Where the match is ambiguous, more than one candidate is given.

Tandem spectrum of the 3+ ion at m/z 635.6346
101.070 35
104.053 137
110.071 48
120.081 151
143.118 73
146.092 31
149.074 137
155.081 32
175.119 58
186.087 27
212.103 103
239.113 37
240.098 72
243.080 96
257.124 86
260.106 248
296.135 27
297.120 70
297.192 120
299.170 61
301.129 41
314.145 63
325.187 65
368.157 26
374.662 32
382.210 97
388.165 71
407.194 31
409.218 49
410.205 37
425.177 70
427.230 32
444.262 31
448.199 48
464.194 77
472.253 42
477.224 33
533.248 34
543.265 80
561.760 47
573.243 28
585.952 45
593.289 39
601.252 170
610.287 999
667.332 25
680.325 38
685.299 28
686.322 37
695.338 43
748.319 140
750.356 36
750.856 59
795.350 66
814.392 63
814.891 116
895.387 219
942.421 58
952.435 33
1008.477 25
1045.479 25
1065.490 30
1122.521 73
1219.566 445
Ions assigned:
- 175.119: y1
- 464.194: y3
- 601.252: y4
- 301.129: y4++
- 748.319: y5
- 374.662: y5++
- 895.387: y6
- 448.199: y6++
- 1008.477: y7
- 1065.490: y8
- 533.248: y8++
- 1122.521: y9
- 561.760: y9++
- 1219.566: y10
- 610.287: y10++
- 695.338: y12++
- 260.106: b2
- 388.165: b3
- 573.243: b5
- 686.322: b6
- 750.356: y13-H2O++
- 750.856: y13-NH3++
- 814.392: y14-H2O++
- 814.891: y14-NH3++
- 243.080: b2-NH3
- 155.081: internal-PG
- 186.087: internal-QG
- 212.103: internal-PGG
- 257.124: internal-QQ
- 299.170: internal-QGI
- 314.145: internal-QQG
- 325.187: internal-GIPG
- 427.230: internal-QQGI
- 472.253: internal-PGGIF
- 101.070: imm(Q)
- 104.053: imm(M)
- 110.071: imm(H)
- 120.081: imm(F)
Best match: MQQQGIPGGIFFHC(cam)ER [almost certain, 99%]
Modifications: carbamidomethylation on C14 | Molecular formula: C83H125N25O23S2 | Theoretical neutral mass: 1903.8822 Da | Cleavages seen: 13 of 15 | Order taken from the database: M1-Q2, C14-E15

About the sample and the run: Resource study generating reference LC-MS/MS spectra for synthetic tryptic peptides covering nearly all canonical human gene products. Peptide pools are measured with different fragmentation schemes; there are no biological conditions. Recorded for this sample: run type: standard. Acquired with HCD fragmentation. These are synthetic peptides, not a digest.